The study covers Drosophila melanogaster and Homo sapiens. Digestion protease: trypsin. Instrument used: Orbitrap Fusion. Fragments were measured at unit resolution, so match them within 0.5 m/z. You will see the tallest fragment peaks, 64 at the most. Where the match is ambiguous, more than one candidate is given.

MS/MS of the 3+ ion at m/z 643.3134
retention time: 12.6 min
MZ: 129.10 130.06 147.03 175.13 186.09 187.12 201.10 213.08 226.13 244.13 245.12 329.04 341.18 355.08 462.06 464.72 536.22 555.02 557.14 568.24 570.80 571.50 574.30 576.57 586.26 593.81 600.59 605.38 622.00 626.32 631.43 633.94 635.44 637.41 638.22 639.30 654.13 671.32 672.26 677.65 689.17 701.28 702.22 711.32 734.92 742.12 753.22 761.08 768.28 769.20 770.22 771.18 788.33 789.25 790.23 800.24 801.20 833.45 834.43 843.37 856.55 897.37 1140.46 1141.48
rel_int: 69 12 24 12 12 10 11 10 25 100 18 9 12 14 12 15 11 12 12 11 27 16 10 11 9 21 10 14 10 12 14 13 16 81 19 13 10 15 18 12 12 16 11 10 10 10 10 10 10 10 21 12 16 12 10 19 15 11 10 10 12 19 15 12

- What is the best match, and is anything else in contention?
  ESDKDNVPDKVDNVEPK (99%)

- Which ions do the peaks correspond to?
  147.03 is y1 | 244.13 is y2 | 586.26 is y5 | 701.28 is y6 | 800.24 is y7 | 464.72 is y8²⁺ | 1140.46 is y10 | 570.80 is y10²⁺ | 734.92 is y13²⁺ | 856.55 is y15²⁺ | 689.17 is b6 | 788.33 is b7 | 843.37 is b15²⁺ | 129.10 is y1-H2O | 226.13 is y2-H2O | 355.08 is y3-H2O | 568.24 is y5-H2O | 557.14 is b5-H2O | 770.22 is b7-H2O | 605.38 is b11-H2O²⁺ | 672.26 is b12²⁺ or b6-NH3 | 637.41 is p-H2O³⁺ | 771.18 is b7-H2O+i | 1141.48 is y10+i

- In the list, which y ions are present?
  y1, y2, y5, y6, y7, y8, y10, y13 and y15.

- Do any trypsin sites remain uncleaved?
  2 left uncut: after K4 and K10.

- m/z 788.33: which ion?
  The peak at m/z 788.33 is assigned to b7, which represents the first 7 residues (ESDKDNV), charge 1+.

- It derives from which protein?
  Monopolar spindle 1, isoform B (Mps1, A0A0B4KG66, Drosophila melanogaster), residues 291 to 307 (not unique: other genes encoding it, 1).